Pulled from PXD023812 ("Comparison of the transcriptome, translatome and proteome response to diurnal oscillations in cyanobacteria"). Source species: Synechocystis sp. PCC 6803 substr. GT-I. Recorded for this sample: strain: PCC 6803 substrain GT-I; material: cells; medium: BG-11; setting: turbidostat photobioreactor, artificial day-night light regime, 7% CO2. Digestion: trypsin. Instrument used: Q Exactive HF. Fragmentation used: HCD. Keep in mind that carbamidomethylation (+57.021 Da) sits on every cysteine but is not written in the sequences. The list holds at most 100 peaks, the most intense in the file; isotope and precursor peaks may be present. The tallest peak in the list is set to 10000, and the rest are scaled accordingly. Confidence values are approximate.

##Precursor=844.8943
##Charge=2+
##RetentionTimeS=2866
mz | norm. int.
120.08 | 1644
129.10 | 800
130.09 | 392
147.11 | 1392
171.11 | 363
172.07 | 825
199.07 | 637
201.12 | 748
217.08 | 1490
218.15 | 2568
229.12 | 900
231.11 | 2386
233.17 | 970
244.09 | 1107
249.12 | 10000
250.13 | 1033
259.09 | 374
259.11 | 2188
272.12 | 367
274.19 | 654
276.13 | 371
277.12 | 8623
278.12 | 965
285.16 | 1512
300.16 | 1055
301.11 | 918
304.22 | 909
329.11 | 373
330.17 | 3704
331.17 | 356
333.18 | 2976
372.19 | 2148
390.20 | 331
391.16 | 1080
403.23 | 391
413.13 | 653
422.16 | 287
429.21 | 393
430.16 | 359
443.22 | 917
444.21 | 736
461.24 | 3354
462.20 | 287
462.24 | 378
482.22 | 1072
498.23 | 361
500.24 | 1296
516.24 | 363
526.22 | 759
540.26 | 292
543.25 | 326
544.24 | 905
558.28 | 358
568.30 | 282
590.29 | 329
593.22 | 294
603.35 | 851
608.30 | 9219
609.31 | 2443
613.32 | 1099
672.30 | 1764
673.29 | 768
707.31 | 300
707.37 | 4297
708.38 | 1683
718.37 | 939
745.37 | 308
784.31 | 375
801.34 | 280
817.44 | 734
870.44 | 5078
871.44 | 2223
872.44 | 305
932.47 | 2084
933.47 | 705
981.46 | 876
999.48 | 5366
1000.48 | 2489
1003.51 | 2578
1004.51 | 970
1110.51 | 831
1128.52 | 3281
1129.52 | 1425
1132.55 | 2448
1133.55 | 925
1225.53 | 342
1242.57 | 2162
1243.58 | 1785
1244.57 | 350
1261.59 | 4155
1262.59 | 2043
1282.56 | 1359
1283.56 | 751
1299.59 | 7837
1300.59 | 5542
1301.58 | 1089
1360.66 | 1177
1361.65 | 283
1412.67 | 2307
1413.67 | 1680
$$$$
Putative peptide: EFLGNEEYVFQDAK, 0.99
Mods: none | Calculated mass: 1687.7730 Da | Precursor mass error: +0.6 ppm | Bond coverage: 12 of 13 | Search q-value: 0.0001 | From protein: Probable ketose 3-epimerase (sll1304, P73599) | Location: 19-32 | Protein's organism: Synechocystis sp. | Neutral mass: 1687.774 Da | Order not fixed by the main ion series: E1-F2
Fragment ions: 120.08 [imm. F]; 129.10 [y1-H2O]; 130.09 [y1-NH3]; 147.11 [y1]; 171.11 [int LG]; 172.07 [int GN]; 201.12 [y2-NH3]; 218.15 [y2]; 244.09 [int NE]; 249.12 [a2]; 250.13 [a2 isotope]; 259.09 [int EE]; 259.11 [b2-H2O]; 276.13 [int FQ]; 277.12 [b2]; 278.12 [b2 isotope]; 285.16 [int LGN]; 301.11 [int GNE]; 333.18 [y3]; 372.19 [b3-H2O]; 390.20 [b3]; 391.16 [int FQD]; 422.16 [int EEY]; 429.21 [b4-H2O]; 430.16 [int GNEE]; 443.22 [y4-H2O]; 444.21 [y4-NH3]; 461.24 [y4]; 462.20 [int FQDA]; 462.24 [y4 isotope]; 543.25 [b5-H2O]; 544.24 [b5-NH3]; 590.29 [y5-H2O]; 608.30 [y5]; 609.31 [y5 isotope]; 672.30 [b6-H2O]; 707.37 [y6]; 708.38 [y6 isotope]; 801.34 [b7-H2O]; 870.44 [y7]; 871.44 [y7 isotope]; 872.44 [y7 2nd isotope]; 981.46 [y8-H2O]; 999.48 [y8]; 1000.48 [y8 isotope]; 1110.51 [y9-H2O]; 1128.52 [y9]; 1129.52 [y9 isotope]; 1225.53 [y10-NH3]; 1242.57 [y10]; 1243.58 [y10 isotope]; 1244.57 [y10 2nd isotope]; 1282.56 [y11-NH3]; 1283.56 [y11-NH3 isotope]; 1299.59 [y11]; 1300.59 [y11 isotope]; 1301.58 [y11 2nd isotope]; 1412.67 [y12]; 1413.67 [y12 isotope]
Probable co-eluting peptide: TDLVEEADVDSLEVR, 2+, precursor 845.41. Ions: 217.08 [b2]; 274.19 [y2]; 330.17 [b3]; 403.23 [y3]; 558.28 [b5]; 603.35 [y5]; 718.37 [y6]; 817.44 [y7]; 932.47 [y8]; 1003.51 [y9]; 1132.55 [y10]; 1261.59 [y11]; 1360.66 [y12]